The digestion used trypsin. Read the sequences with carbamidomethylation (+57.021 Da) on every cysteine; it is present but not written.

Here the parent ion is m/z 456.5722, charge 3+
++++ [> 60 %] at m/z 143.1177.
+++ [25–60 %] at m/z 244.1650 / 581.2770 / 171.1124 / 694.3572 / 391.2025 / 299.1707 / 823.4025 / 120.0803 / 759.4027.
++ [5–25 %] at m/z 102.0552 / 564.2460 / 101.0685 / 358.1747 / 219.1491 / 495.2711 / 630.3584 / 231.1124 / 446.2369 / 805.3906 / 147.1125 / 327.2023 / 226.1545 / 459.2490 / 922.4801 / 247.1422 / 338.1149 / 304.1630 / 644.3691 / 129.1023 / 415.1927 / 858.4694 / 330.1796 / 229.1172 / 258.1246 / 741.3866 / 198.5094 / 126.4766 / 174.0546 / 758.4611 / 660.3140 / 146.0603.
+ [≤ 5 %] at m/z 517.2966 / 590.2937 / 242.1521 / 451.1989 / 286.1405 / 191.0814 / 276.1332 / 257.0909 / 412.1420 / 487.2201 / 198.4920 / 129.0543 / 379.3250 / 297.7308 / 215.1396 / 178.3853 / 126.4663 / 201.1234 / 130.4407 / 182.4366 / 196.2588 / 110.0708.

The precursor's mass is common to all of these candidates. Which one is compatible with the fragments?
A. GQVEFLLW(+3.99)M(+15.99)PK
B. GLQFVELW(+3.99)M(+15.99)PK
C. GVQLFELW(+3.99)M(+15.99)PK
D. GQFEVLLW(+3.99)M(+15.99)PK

Candidate B. Matching the b and y ions to the spectrum gives 5 for A, 10 for B, 6 for C and 5 for D.

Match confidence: 0.90
What each peak is:
143.1177 → a2
244.1650 → y2
581.2770 → y4
171.1124 → b2
694.3572 → y5
391.2025 → y3
299.1707 → b3
823.4025 → y6
120.0803 → Imm-F
759.4027 → y6-CH4SO
102.0552 → Imm-E
564.2460 → y4-NH3
219.1491 → internal FV-CO
630.3584 → y5-CH4SO
446.2369 → b4
805.3906 → y6-H2O
147.1125 → y1
327.2023 → y3-CH4SO
226.1545 → y2-H2O
922.4801 → y7
247.1422 → internal FV
338.1149 → internal W(+3.99)M(+15.99)
304.1630 → internal LW(+3.99)
129.1023 → y1-H2O
858.4694 → y7-CH4SO
229.1172 → internal VE
590.2937 → y9-H2O 2+
451.1989 → internal LW(+3.99)M(+15.99)
276.1332 → internal QF
201.1234 → internal VE-CO